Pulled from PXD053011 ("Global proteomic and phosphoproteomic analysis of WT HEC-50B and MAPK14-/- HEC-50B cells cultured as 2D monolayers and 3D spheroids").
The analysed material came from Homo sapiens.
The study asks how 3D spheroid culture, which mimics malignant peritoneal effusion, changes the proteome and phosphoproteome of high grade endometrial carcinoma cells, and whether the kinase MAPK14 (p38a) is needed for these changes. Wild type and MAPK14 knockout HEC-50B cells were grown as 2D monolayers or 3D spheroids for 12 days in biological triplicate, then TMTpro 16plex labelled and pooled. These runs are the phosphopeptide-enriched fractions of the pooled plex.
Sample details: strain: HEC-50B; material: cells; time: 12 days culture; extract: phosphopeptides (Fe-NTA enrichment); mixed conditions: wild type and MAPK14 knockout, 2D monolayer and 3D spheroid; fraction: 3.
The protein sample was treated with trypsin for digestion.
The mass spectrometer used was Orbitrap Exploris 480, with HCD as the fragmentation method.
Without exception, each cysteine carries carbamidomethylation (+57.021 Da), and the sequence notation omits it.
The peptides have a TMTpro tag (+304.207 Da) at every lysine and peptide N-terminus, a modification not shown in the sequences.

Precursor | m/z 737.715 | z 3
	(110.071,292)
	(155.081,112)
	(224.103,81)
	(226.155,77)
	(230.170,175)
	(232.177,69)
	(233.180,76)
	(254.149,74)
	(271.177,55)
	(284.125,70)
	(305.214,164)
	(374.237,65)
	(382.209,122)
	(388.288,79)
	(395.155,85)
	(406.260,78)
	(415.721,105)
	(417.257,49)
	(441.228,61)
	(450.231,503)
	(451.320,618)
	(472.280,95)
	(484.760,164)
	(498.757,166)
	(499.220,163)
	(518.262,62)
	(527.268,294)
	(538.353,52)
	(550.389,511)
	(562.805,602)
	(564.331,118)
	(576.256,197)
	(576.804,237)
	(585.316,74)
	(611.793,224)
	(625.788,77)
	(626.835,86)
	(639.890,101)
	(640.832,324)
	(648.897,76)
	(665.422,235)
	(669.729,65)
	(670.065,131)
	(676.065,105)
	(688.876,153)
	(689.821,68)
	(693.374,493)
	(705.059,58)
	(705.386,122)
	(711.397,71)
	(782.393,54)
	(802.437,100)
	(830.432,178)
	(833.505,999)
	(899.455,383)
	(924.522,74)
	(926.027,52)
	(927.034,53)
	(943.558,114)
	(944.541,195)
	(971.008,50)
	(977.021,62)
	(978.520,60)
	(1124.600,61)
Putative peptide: TGTEHS[Phospho]PGVQPADVK
Estimated confidence: 0.99
Molecular formula: C80[13C]14H154N21[15N]4O33P
Matched intensity: 69%
Backbone bonds with an ion: 11 of 14
From protein: Mth938 domain-containing protein (AAMDC, Q9H7C9)
Precursor neutral mass: 2210.123 Da
Specificity: one end was not made by the enzyme
Order taken from the database: G2-T3, P7-G8, P11-A12
Fragment ions: 833.505 = y5; 451.320 = y1; 550.389 = y2; 450.231 = b6-H3PO4++; 693.374 = b4; 899.455 = b6-H3PO4; 640.832 = b10-H3PO4++; 527.268 = b8-H3PO4++; 110.071 = immonium H; 576.804 = b9-H3PO4++; 665.422 = y3; 576.256 = b8++; 944.541 = y6-NH3; 830.432 = b5; 498.757 = b7-H3PO4++; 305.214 = whole tag; 499.220 = b6++; 382.209 = internal PGVQ; 564.331 = b3; 943.558 = y6-H2O; 155.081 = internal PG; 415.721 = b5++; 802.437 = a5; 472.280 = y6-H2O++; 406.260 = b1; 625.788 = b9++; 254.149 = internal PGV; 284.125 = internal PAD; 689.821 = b10++; 705.059 = precursor-H3PO4+++; 782.393 = b13-H3PO4++; 417.257 = y5++